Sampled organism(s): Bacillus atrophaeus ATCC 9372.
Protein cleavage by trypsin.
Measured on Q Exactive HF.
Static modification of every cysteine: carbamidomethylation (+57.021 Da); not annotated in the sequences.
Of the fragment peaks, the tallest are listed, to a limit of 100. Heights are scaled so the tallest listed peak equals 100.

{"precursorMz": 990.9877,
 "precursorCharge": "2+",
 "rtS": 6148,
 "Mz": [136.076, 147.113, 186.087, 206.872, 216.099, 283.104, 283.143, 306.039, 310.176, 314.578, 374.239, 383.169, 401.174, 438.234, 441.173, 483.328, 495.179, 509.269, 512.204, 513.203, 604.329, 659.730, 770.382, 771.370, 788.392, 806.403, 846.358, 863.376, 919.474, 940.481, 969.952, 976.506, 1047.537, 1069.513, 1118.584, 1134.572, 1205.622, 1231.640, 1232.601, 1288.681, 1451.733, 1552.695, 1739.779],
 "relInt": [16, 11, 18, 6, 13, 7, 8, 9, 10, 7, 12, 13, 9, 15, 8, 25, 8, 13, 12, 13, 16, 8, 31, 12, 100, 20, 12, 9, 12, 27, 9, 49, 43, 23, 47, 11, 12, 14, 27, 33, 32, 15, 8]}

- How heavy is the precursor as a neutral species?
  That works out to 1979.961 Da: (m/z − 1.00728) × 2.

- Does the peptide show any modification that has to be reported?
  Yes - oxidation on W13.

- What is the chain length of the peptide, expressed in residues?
  Its length is 18 residues.

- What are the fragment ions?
  147.113: y1 +K, 374.239: y3 +NL, 604.329: y5 +TE, 806.403: y6 +W(ox), 919.474: y7 +L, 976.506: y8 +G, 1047.537: y9 +A, 1118.584: y10 +A, 1288.681: y12 +GL, 1451.733: y13 +Y, 186.087: b2 +AN, 401.174: b4 +NT, 863.376: b8, 788.392: y6-H2O, 283.104: b3-NH3, 383.169: b4-H2O, 512.204: b5-H2O, 513.203: b5-NH3, 846.358: b8-NH3, 216.099: NT internal, 136.076: imm(Y)

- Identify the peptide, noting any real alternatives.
  ANNTEYGLAAGLW(ox)TENLK
Probability correct: 90%

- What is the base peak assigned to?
  The peak at m/z 788.392 is assigned to y6-H2O, which represents the last 6 residues (WTENLK), charge 1+ after loss of water.

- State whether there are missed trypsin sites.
  None present.